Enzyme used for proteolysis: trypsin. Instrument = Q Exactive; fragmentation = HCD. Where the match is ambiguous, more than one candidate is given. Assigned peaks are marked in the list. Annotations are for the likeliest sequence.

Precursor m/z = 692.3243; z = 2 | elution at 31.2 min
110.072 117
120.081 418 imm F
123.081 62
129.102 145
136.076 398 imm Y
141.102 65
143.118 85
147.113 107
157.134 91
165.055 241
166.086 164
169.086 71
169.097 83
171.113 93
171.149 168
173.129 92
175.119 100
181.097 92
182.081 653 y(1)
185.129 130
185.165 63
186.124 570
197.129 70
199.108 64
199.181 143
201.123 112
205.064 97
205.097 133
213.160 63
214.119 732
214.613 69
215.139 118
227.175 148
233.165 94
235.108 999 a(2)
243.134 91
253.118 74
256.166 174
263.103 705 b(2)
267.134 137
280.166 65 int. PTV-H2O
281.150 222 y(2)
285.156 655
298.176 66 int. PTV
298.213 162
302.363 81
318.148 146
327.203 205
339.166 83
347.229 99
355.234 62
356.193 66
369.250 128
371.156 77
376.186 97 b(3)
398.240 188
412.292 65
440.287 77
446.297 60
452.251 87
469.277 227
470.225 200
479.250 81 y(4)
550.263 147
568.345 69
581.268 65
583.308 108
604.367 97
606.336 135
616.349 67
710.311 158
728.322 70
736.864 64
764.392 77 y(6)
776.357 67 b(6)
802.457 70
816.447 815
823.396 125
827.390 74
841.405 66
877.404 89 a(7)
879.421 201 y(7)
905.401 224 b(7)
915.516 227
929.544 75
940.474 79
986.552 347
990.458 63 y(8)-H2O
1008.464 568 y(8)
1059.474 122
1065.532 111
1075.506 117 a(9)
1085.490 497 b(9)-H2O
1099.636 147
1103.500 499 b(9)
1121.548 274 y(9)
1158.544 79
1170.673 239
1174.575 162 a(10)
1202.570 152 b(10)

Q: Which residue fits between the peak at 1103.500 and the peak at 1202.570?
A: Gap of 99.070 observed, consistent with residue mass 99.068 for valine (V).

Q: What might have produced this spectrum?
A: DFIEDREPTVY 0.99

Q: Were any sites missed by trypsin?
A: Yes: after R6 (1 in all).

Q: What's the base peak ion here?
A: The ion a(2) accounts for m/z 235.108: the first 2 residues (DF), charge 1+, minus CO.

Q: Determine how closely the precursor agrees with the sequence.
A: The mass error is -1.0 ppm, as the calculated m/z is 692.3250.